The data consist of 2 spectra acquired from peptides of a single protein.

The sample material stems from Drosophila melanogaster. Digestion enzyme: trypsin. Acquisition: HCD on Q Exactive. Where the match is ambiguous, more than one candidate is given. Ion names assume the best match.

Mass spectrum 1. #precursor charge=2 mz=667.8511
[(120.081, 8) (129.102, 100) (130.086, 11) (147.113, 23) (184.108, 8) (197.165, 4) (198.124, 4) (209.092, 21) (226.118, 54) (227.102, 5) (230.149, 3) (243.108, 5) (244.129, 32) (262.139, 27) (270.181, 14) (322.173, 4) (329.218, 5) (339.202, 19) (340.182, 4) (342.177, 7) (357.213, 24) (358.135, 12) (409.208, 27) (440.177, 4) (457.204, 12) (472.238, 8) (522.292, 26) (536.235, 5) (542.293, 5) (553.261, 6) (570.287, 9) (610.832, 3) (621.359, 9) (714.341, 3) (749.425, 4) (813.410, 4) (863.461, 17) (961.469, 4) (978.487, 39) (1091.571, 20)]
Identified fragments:
y1-H2O 129.102
b2-H2O 226.118
y8 978.487
b2 244.129
y2 262.139
y3 409.208
y4 522.292
b3 357.213
y1 147.113
y9 1091.571
b3-H2O 339.202
y7 863.461
int(N(deam)NQV) 457.204
int(N(deam)NQ) 358.135
y1-NH3 130.086
y5 621.359
F immonium 120.081
b4 472.238
int(NQV) 342.177
a3 329.218
int(NQ) 243.108
b2-NH3 227.102
y6 749.425
b7 813.410
y8-NH3 961.469
b6 714.341
Peptide: DKLN(deam)NQVLFDK (0.99)

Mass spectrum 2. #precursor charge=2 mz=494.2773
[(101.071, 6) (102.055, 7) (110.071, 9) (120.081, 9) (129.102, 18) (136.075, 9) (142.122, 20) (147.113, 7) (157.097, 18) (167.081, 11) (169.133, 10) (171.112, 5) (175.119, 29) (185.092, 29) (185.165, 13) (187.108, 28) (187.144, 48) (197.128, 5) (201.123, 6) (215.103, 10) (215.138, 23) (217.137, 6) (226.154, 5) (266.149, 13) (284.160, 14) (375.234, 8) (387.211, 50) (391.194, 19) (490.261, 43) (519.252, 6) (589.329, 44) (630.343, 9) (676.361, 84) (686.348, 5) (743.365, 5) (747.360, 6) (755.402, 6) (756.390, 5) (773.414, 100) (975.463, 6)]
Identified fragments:
y7 773.414
y6 676.361
y7++ 387.211
a2 187.144
y5 589.329
y4 490.261
y1 175.119
int(PS) 185.092
int(SV) 187.108
b2 215.138
y3 391.194
int(PS-CO) 157.097
int(PSV) 284.160
int(PSV-H2O) 266.149
int(PS-H2O) 167.081
E immonium 102.055
y7-H2O 755.402
y7-NH3 756.390
b2-H2O 197.128
Peptide: ITPSVVSER (0.99)

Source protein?
Small ribosomal subunit protein eS25 (RpS25, P48588).

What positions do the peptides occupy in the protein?
DKLNNQVLFDK (41-51), ITPSVVSER (67-75).

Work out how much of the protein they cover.
Coverage: 20 of 117 residues, 17%.